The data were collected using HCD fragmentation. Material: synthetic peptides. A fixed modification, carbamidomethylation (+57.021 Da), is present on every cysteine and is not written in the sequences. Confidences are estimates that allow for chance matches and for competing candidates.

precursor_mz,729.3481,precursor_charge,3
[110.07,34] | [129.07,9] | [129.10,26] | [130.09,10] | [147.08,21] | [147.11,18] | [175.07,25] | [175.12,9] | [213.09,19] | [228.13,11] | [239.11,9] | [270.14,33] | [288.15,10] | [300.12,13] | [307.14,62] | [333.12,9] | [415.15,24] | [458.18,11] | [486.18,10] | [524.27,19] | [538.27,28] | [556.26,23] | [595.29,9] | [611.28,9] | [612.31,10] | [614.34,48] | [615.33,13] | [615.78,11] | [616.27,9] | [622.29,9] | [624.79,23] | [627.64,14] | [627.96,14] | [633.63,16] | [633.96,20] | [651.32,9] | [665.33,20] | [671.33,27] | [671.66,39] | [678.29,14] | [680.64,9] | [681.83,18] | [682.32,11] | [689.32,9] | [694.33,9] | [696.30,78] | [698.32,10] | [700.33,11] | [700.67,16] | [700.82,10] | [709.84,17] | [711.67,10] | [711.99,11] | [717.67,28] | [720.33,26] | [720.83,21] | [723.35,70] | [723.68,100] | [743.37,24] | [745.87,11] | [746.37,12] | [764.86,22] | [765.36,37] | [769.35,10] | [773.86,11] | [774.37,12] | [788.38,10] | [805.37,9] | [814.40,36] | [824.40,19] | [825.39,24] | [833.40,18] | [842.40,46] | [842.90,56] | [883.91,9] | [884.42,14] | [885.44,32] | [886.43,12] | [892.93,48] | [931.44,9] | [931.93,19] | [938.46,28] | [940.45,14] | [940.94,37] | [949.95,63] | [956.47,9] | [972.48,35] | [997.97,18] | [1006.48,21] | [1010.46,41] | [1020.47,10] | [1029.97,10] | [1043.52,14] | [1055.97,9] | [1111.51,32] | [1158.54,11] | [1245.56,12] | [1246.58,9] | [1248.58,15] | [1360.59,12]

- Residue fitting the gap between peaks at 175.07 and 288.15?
  The separation is 113.08, consistent with leucine or isoleucine (L/I) at residue mass 113.08.

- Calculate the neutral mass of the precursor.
  2185.022 Da, i.e. (m/z − 1.00728) × 3.

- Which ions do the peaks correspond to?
  147.11  y1
307.14  y2
696.30  y5
824.40  y6
1010.46  y8
1111.51  y9
556.26  y9²⁺
1248.58  y10
624.79  y10²⁺
709.84  y12²⁺
773.86  y13²⁺
842.40  y14²⁺
892.93  y15²⁺
949.95  y16²⁺
633.63  y16³⁺
1006.48  y17²⁺
175.07  b2
288.15  b3
825.39  b8
938.46  b9
538.27  b10²⁺
681.83  b13²⁺
745.87  b14²⁺
940.45  b17²⁺
1020.47  b18²⁺
129.10  y1-H2O
130.09  y1-NH3
678.29  y5-H2O
615.78  y10-H2O²⁺
616.27  y10-NH3²⁺
764.86  y13-H2O²⁺
765.36  y13-NH3²⁺
833.40  y14-H2O²⁺
883.91  y15-H2O²⁺
884.42  y15-NH3²⁺
940.94  y16-H2O²⁺
997.97  y17-NH3²⁺
270.14  b3-H2O
622.29  b6-H2O
931.44  b17-H2O²⁺
931.93  b17-NH3²⁺
147.08  a2
723.35  parent-H2O³⁺
723.68  parent-NH3³⁺
228.13  internal-LN
239.11  internal-TH
110.07  Imm-H
633.96  y16³⁺ isotope
746.37  b14²⁺ isotope
774.37  y13²⁺ isotope
842.90  y14²⁺ isotope

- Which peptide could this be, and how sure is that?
  SSLNTHQGIHTGEKPYECK (0.99)